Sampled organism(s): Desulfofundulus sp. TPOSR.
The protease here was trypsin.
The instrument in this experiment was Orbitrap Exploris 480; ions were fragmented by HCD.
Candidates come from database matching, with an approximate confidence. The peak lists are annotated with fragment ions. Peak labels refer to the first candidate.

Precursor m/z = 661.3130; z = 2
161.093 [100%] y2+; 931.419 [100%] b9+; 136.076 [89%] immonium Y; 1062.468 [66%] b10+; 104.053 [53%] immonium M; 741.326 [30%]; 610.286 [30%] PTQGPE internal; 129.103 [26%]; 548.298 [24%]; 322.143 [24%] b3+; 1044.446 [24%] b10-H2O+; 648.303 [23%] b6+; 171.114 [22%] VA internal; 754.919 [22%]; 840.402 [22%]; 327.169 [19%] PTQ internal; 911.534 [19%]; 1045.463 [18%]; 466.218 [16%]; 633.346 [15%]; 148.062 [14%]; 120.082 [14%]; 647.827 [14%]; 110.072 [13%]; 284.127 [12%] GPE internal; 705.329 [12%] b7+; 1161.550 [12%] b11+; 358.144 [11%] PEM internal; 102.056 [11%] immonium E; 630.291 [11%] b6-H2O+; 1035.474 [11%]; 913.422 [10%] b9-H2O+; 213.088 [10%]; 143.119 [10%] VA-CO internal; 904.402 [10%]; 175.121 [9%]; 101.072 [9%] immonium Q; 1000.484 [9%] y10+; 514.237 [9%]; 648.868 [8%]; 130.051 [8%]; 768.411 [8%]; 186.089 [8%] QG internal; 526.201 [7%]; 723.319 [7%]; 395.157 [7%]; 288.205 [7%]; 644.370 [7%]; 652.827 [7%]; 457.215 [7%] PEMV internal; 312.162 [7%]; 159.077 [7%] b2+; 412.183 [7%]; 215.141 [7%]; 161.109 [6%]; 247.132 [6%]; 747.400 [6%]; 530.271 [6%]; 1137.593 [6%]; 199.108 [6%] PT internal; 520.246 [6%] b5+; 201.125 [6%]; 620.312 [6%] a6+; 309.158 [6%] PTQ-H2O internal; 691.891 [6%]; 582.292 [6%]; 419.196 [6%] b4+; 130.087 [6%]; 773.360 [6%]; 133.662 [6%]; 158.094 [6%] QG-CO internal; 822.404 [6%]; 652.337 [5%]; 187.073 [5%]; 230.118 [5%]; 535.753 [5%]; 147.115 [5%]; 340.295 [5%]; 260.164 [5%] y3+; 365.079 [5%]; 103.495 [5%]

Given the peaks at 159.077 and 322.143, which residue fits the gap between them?
The residue mass of tyrosine (Y) is 163.063, which matches the gap of 163.066.

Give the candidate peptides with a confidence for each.
TGYPTQGPEMVAA - 0.99

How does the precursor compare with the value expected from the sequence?
Taking 661.3083 as the calculated m/z, the error equals +7.1 ppm.

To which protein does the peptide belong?
2-oxoglutarate ferredoxin oxidoreductase subunit beta (SAMN02745219_02101, A0A1M6HU90, Desulfofundulus thermosubterraneus), residues 156 to 168.

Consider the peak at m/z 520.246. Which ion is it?
You are looking at b5+ at m/z 520.246, which corresponds to the first 5 residues (TGYPT), charge 1+.

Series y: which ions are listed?
y2, y3 and y10.